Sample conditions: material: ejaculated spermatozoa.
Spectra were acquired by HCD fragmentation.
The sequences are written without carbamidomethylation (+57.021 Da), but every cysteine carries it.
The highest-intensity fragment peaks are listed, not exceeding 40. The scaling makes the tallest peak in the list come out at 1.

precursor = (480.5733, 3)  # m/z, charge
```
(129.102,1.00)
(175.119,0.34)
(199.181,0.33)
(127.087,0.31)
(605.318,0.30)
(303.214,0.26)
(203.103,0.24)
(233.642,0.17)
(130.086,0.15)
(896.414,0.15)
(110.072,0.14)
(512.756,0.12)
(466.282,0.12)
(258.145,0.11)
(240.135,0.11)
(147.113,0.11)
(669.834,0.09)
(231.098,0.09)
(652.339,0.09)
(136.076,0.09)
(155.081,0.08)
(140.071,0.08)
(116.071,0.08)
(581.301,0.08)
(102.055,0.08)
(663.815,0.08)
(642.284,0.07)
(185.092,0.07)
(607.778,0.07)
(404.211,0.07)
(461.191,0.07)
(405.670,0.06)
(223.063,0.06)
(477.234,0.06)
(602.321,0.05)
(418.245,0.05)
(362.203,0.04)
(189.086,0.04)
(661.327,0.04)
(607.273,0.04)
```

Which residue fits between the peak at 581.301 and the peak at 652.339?
Gap: 71.038 | Match: alanine (A) | Residue mass: 71.037

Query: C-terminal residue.
That is arginine (R).

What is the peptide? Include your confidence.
{"TEGKKDEADYKR": 0.90}

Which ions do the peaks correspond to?
102.055 = immonium E, 136.076 = immonium Y, 175.119 = y1+, 203.103 = a2+, 231.098 = b2+, 233.642 = y3++, 303.214 = y2+, 466.282 = y3+, 512.756 = y8++, 581.301 = y4+, 605.318 = y10++, 652.339 = y5+, 661.327 = y11-NH3++, 669.834 = y11++, 896.414 = y7+

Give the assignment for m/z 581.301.
That peak, m/z 581.301, is y4+: the last 4 residues (DYKR), charge 1+.

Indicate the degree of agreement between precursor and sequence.
The calculated m/z is 480.5757, so the error is -5.0 ppm.